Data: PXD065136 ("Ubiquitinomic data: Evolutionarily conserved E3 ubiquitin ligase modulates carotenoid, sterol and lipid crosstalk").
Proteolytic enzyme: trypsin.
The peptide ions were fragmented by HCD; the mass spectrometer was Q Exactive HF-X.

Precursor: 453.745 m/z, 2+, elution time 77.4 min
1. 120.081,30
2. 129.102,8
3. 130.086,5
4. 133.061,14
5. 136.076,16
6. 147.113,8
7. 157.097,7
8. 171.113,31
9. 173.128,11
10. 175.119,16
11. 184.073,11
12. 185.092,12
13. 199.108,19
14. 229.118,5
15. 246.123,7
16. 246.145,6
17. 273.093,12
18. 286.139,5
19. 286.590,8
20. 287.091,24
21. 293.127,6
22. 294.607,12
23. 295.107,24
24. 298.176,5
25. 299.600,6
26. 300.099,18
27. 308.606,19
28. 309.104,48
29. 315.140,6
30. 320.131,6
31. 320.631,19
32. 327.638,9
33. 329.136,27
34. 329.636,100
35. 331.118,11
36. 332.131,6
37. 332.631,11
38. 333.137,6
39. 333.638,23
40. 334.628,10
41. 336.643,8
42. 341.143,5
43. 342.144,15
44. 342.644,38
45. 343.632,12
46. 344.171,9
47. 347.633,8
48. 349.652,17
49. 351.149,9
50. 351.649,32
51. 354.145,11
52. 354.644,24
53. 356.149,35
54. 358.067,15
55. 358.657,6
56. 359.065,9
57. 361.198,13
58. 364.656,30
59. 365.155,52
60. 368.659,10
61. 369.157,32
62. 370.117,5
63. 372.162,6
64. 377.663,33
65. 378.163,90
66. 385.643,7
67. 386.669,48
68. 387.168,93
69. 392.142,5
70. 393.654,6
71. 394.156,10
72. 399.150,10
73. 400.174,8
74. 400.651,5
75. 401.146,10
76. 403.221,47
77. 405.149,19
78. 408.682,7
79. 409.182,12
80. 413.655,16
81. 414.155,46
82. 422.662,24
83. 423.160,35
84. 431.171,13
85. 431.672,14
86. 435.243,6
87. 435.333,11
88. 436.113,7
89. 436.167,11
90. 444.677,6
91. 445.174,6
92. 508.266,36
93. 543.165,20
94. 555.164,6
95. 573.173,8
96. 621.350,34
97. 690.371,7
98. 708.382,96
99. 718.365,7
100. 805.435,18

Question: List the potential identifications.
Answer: TPSLFWR
Probability correct: 0.99
Also possible: -

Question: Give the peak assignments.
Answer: 708.38 = y5, 403.22 = y6++, 508.27 = y3, 621.35 = y4, 171.11 = a2, 120.08 = imm F, 199.11 = b2, 805.44 = y6, 175.12 = y1, 361.20 = y2, 344.17 = y2-NH3, 690.37 = y5-H2O, 286.14 = b3